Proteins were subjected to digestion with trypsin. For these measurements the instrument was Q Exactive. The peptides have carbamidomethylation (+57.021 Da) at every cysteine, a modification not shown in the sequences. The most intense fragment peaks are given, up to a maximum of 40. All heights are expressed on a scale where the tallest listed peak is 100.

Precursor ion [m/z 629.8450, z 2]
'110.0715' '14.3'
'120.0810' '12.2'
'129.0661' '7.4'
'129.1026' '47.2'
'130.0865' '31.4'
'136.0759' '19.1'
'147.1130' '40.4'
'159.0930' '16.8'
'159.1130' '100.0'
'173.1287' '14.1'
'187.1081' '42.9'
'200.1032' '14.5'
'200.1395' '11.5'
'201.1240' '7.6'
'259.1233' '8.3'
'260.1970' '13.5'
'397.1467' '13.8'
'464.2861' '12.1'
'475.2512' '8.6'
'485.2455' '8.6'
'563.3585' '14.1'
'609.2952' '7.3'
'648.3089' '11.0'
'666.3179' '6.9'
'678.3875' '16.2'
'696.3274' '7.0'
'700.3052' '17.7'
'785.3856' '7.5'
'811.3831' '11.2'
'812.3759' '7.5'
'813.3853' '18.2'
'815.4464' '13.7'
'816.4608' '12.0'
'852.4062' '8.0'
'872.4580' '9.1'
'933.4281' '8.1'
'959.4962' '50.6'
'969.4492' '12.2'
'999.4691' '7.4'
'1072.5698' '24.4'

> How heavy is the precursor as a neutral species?
1257.675 Da, found by subtracting 1.00728 from the m/z and multiplying the difference by 2.

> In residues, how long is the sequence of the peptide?
A total of 12 residues.

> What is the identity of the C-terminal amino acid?
K, that is, lysine.

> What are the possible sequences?
SVLSGHDVGFIK (prob. 0.99)

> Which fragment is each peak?
147.1130 (y1), 260.1970 (y2), 464.2861 (y4), 563.3585 (y5), 678.3875 (y6), 815.4464 (y7), 872.4580 (y8), 959.4962 (y9), 1072.5698 (y10), 187.1081 (b2), 696.3274 (b7), 852.4062 (b9), 129.1026 (y1-H2O), 130.0865 (y1-NH3), 159.1130 (a2), 173.1287 (int LS-CO), 201.1240 (int LS), 397.1467 (int SGHD), 110.0715 (imm H), 120.0810 (imm F)

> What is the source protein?
Dihydrolipoyl dehydrogenase (lpdA, S5ZZX2, Treponema pedis), residues 371 to 382.